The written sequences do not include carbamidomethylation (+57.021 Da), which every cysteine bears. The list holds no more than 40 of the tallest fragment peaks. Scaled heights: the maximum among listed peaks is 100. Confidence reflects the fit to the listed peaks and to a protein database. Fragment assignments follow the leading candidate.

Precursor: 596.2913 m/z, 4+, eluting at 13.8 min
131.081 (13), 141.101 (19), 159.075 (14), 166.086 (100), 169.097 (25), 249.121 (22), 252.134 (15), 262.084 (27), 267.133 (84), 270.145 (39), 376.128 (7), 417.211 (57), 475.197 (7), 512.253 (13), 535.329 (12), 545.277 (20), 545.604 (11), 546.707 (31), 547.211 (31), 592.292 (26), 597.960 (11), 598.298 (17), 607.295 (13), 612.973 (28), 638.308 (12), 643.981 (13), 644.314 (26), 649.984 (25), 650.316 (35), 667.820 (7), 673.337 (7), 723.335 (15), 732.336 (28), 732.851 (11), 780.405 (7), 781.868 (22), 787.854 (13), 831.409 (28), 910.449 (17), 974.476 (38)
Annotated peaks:
m/z 166.086: y1 +F
m/z 267.133: y2 +T
m/z 262.084: b2 +TC
m/z 376.128: b3 +N
m/z 475.197: b4 +V
m/z 667.820: b11^2+
m/z 732.336: b12^2+ +E
m/z 781.868: b13^2+ +V
m/z 831.409: b14^2+ +V
m/z 910.449: b16^2+ +SA
m/z 607.295: b16^3+
m/z 974.476: b17^2+ +Q
m/z 649.984: b17^3+
m/z 249.121: y2-H2O
m/z 417.211: y4-H2O
m/z 545.277: y5-H2O
m/z 723.335: b12-H2O^2+
m/z 131.081: internal SA-CO
m/z 141.101: internal PA-CO
m/z 159.075: internal SA
m/z 169.097: internal PA
m/z 252.134: internal PAT-H2O
m/z 270.145: internal PAT
m/z 650.316: b17^3+ 13C
Likeliest peptide: TCNVKARSCEKEVVSAQPATF
Chance of being right: 0.99
Theoretical neutral mass: 2381.1468 Da | Intensity explained: 71% | Bond coverage: 11 of 20 | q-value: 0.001

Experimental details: Peptides were generated by digestion with chymotrypsin. Instrument: Q Exactive; fragmentation: HCD.